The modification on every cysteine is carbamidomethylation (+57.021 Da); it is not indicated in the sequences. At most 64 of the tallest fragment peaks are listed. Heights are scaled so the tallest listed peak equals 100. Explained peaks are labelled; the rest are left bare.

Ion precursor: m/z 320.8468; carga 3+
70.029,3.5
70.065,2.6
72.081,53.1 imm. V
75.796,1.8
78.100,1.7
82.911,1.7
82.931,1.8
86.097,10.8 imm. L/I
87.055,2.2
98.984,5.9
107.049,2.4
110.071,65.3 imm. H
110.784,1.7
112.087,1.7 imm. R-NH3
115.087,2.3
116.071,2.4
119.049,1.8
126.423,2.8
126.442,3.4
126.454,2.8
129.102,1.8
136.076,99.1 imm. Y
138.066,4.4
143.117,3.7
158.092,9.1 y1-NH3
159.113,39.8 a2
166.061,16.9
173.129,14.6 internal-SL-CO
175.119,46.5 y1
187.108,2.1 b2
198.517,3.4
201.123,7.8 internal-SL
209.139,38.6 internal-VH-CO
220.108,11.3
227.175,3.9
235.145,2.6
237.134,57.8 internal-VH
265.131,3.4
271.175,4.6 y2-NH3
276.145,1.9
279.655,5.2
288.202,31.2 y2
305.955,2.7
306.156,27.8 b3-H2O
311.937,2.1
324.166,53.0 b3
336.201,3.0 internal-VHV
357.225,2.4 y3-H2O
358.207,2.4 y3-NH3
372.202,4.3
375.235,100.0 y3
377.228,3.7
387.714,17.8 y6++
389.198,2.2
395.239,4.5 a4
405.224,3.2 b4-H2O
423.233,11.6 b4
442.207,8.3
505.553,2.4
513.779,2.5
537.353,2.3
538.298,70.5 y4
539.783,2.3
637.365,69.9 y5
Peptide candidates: {"SVHVYSLR": "99%"}
Modifications: none; Chemical formula: C43H69N13O12; Theoretical neutral mass: 959.5189 Da; Error: -0.3 ppm; Intensity explained: 87%; Cleavages seen: 6 of 7; Protein: CAC2 (cac2, A0A8S9A1E3); Measured neutral mass: 959.519 Da; Order taken from the database: S1-V2

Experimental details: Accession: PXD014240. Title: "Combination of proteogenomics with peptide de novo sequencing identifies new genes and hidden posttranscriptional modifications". Sample species: Sordaria macrospora. Recorded for this sample: strain: R19027 (wild type); genotype: wild type; genome: PRJNA391581; material: mycelium; time: 7 days; medium: BMM liquid medium; method: trypsin digestion, pH 8. Proteins were proteolysed with trypsin.